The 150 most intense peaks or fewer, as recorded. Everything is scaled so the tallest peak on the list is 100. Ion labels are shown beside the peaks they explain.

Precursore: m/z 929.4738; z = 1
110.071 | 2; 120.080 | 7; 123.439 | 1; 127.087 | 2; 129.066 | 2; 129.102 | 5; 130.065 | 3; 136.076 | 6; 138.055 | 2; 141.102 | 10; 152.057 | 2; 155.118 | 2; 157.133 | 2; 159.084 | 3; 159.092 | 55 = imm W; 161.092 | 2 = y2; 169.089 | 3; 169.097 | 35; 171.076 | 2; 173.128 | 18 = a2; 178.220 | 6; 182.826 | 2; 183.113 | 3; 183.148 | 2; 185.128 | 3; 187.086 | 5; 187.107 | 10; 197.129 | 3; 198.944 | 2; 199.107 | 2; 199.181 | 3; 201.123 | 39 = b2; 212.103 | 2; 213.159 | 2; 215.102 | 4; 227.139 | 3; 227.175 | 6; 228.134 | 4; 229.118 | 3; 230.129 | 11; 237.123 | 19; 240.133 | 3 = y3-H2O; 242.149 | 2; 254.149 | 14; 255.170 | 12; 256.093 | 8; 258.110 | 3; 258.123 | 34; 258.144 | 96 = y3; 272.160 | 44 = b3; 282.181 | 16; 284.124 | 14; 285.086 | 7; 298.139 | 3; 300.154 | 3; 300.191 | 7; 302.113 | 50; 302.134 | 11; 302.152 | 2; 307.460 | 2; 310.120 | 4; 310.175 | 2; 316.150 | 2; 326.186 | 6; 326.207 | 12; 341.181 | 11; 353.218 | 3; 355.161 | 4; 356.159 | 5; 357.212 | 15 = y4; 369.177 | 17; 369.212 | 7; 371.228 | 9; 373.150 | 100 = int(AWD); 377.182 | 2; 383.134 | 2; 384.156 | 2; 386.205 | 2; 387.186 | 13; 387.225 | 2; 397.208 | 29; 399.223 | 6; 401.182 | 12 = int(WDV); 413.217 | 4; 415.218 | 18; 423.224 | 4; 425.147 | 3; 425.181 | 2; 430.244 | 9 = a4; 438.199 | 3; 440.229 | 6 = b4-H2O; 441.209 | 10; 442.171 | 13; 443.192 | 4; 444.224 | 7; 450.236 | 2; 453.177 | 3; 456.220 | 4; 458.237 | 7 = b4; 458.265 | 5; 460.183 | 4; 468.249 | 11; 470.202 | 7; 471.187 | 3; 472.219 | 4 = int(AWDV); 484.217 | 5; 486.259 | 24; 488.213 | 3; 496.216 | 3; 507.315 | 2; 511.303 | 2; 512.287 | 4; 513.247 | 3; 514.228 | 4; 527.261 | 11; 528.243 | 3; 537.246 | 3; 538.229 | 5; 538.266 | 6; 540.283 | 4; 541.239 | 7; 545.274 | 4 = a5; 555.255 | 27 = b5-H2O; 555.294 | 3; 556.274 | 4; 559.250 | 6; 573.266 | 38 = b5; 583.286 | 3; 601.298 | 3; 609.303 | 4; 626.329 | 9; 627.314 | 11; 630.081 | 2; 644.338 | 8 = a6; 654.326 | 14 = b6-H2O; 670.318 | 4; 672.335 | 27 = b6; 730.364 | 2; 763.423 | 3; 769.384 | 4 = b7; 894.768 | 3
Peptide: SLAWDVPAA 0.99
PTMs: none; Formula: C43H64N10O13; Share of listed intensity explained: 41%; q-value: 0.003; Source protein: Fatty acid synthase (FASN, P49327); Protein's organism: Homo sapiens; Observed mass: 928.467 Da; Stretches of unproven order: S1-L2

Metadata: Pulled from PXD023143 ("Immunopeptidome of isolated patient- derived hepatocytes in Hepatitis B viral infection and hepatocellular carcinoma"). The biological material was derived from Homo sapiens. Sample details: extract: HLA-I bound peptides (immunoprecipitation). No protease was used to prepare these peptides. Spectra from Orbitrap Fusion Lumos, fragmentation method HCD.